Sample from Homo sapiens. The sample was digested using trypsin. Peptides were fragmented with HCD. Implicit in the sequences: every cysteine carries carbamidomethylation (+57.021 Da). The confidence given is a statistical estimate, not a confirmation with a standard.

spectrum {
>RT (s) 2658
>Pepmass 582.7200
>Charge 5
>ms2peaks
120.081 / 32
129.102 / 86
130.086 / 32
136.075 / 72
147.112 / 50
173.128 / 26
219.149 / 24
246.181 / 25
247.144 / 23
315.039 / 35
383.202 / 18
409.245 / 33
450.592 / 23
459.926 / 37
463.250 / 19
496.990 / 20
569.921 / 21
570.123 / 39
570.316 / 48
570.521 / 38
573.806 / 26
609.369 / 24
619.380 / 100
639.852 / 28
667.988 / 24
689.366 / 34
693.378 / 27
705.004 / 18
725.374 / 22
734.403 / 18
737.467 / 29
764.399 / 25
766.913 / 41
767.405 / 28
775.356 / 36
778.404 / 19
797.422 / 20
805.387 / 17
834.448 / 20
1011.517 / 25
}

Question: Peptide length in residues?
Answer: 23 residues long.

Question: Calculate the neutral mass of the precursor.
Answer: With 1.00728 as the proton mass, (m/z − 1.00728) × 5 = 2908.564 Da.

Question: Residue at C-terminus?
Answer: Lysine, K.

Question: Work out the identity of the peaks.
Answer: 120.081: immonium F; 129.102: y1-H2O; 130.086: y1-NH3; 136.075: immonium Y; 147.112: y1; 219.149: int VF-CO; 246.181: y2; 247.144: int VF; 383.202: b3; 409.245: y3; 459.926: b11^3; 569.921: precursor-CH4SO^5; 570.123: precursor-CH4SO^5 M+1; 570.316: y9^2; 609.369: b5; 619.380: y5; 639.852: b10^2; 693.378: y11^2; 734.403: y6; 737.467: b6; 764.399: b18^3; 766.913: y12^2; 834.448: b20^3; 1011.517: y8

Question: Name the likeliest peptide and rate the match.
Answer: RPEILKHEM[Oxidation]KVFFVKYNDPIYVK, 0.99

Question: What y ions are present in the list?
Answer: y1, y2, y3, y5, y6, y8, y9, y11 and y12.